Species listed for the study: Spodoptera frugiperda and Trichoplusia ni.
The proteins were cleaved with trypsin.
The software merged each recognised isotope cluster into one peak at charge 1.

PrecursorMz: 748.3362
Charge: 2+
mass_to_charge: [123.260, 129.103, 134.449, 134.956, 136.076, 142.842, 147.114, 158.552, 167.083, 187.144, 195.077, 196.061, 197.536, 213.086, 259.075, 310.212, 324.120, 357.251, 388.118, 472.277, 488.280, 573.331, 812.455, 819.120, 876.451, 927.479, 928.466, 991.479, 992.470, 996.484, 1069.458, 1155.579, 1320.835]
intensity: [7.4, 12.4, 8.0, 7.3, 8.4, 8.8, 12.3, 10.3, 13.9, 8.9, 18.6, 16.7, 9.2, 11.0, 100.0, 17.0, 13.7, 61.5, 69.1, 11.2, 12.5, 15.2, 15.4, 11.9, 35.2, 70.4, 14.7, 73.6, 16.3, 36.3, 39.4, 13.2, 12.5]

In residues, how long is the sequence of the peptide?
Its length is 13 residues.

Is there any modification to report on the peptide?
Yes, the peptide has oxidation on M2 and oxidation on M7.

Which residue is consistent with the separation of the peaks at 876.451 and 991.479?
Here the gap is 115.028, a match for aspartate (D) with its residue mass of 115.027.

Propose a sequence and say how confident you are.
EM(+15.99)EVDGM(+15.99)VTDPLK - 99%

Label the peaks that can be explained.
129.103 = y1-H2O, 147.114 = y1, 213.086 = b2-CH4SO, 259.075 = b2-H2O, 357.251 = y3, 388.118 = b3-H2O, 472.277 = y4, 573.331 = y5, 812.455 = y8-CH4SO, 876.451 = y8, 927.479 = y9-CH4SO, 991.479 = y9

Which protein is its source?
Ceramide transfer protein isoform X1 (LOC118266011, A0A9R0DQ01, Spodoptera frugiperda), residues 395 to 407; the same sequence is also encoded elsewhere (other genes: 3).